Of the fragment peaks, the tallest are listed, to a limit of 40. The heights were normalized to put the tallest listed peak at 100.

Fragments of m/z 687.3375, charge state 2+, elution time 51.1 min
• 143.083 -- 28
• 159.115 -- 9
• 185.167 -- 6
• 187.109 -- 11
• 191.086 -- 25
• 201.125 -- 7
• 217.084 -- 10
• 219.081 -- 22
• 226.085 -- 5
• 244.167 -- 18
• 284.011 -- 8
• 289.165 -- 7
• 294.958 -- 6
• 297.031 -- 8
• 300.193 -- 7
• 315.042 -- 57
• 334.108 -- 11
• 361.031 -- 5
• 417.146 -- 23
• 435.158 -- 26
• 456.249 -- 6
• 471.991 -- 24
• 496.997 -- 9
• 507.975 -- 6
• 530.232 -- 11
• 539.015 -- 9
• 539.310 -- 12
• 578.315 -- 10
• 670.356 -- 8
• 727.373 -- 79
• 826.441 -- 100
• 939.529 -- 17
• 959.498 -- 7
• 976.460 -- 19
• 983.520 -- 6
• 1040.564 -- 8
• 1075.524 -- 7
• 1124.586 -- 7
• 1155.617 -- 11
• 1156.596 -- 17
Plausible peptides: {"SMDTIVGMLHNR": "high, 99%"}
Theoretical neutral mass: 1372.6591 Da
Cleavages seen: 8 of 11
From protein: DNA replication factor Cdt1 (CDT1, Q9H211)
Residues: 199-210
Organism: Homo sapiens
Stretches of unproven order: S1-M2, L9-H10, N11-R12
What each peak is: 289.165 = y2+, 539.310 = y4+, 670.356 = y5+, 727.373 = y6+, 826.441 = y7+, 939.529 = y8+, 1040.564 = y9+, 1155.617 = y10+, 219.081 = b2+, 334.108 = b3+, 435.158 = b4+, 417.146 = b4-H2O+, 530.232 = b5-H2O+, 191.086 = a2+, 217.084 = DT internal
Probably mixed in: SVLVMM[+15.9949]LEPDPK (2+), giving 187.109 = b2+, 244.167 = y2+, 300.193 = b3+, 456.249 = y4+, 976.460 = y8+, 1075.524 = y9+

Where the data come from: The sample derives from Homo sapiens. Digestion: trypsin. Peptide fragmentation: HCD.